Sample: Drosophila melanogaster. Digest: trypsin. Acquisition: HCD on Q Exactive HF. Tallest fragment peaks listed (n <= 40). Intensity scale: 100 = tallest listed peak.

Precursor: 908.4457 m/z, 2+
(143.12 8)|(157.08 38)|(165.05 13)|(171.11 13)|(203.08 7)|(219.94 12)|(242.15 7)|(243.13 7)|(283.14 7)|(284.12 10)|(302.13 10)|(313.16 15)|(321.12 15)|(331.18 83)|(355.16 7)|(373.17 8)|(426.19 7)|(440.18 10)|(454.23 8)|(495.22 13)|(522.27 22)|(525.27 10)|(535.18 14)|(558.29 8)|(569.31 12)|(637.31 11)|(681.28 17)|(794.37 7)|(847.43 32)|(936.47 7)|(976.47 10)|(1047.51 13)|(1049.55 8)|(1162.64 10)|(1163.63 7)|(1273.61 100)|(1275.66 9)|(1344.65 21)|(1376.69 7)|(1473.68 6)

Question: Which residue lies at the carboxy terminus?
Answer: Arginine, i.e. R.

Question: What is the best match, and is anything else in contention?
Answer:
1. AVATEAPEAEPLDAFER [confident]

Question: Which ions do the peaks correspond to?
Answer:
| m/z | ion |
|---|---|
| 143.12 | a2 |
| 171.11 | b2 |
| 242.15 | b3 |
| 284.12 | internal ATE-H2O |
| 302.13 | internal ATE |
| 373.17 | internal ATEA |
| 454.23 | b5-H2O |
| 522.27 | y4 |
| 525.27 | b6-H2O |
| 847.43 | y7 |
| 976.47 | y8 |
| 1047.51 | y9 |
| 1273.61 | y11 |
| 1344.65 | y12 |
| 1473.68 | y13 |

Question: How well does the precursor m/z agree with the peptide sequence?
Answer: We calculate m/z 908.4416, so the error is +4.5 ppm.